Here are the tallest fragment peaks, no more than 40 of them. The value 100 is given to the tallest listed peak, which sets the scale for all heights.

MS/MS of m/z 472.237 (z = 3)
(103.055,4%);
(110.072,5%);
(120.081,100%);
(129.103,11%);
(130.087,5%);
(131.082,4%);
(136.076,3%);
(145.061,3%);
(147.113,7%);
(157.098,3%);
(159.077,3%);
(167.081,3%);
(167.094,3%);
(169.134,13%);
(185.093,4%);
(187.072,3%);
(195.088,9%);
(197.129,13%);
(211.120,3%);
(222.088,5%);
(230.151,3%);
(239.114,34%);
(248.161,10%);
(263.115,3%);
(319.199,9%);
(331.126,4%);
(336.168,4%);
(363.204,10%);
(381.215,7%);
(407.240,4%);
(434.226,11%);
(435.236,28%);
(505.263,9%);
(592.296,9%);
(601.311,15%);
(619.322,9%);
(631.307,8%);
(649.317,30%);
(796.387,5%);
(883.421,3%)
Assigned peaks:
110.072 → Imm-H
120.081 → Imm-F
129.103 → y1-18
130.087 → y1-17
131.082 → SA-28 internal
145.061 → GS internal
147.113 → y1
157.098 → PS-28 internal
159.077 → SA internal
167.081 → PS-18 internal
169.134 → PV-28 internal
185.093 → PS internal
187.072 → AD internal
197.129 → PV internal
211.120 → a2
230.151 → y2-18
239.114 → b2
248.161 → y2
319.199 → y3
331.126 → GSAD internal
336.168 → b3
381.215 → PVPS internal
407.240 → a4
434.226 → y4
435.236 → b4
505.263 → y5
592.296 → y6
601.311 → b6-18
619.322 → b6
631.307 → y7-18
649.317 → y7
796.387 → y8
883.421 → y9
Shortlist:
1) THPVPSFGSADATK: high, 99%
Chemical formula: C62H95N17O21
Monoisotopic mass: 1413.6888 Da
Bond coverage: 12 of 13
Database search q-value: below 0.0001
Stretches of unproven order: T1-H2

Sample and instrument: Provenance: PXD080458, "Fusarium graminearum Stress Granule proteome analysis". Derived from Fusarium graminearum. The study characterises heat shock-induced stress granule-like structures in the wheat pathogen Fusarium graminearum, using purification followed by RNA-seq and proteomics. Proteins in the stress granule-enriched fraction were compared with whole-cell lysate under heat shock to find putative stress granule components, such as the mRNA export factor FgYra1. Conditions of this sample: extract: stress granule-enriched fraction. Cleaved with trypsin. Acquisition was done on Q Exactive.